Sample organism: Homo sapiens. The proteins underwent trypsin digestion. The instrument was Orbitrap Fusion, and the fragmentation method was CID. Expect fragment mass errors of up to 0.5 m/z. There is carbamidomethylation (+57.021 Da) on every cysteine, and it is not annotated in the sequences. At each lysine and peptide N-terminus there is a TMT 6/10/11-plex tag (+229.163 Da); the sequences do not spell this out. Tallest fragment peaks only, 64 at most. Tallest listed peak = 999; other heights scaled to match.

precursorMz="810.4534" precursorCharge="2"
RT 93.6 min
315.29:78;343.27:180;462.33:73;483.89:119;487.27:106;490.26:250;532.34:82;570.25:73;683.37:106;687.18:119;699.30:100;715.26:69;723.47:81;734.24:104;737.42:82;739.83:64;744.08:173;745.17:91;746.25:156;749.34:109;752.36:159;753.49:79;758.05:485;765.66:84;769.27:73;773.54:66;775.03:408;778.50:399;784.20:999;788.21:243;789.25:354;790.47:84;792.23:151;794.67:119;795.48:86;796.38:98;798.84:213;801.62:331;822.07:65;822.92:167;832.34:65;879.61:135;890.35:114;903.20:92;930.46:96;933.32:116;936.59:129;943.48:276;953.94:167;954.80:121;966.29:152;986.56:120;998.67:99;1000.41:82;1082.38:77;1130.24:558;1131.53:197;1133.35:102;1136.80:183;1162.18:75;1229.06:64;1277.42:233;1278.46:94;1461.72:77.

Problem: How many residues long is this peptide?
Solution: 13 residues.

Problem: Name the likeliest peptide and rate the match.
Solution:
#1 LFPSASATEAIQR (firm, 99%)

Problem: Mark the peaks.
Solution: 315.29 a1 | 343.27 b1 | 462.33 a2 | 487.27 y4 | 490.26 b2 | 570.25 b3-NH3 | 788.21 y7 | 801.62 precursor-H2O(2+) | 832.34 b6 | 903.20 b7 | 1130.24 y11 | 1133.35 b9 | 1277.42 y12 | 1278.46 y12 iso1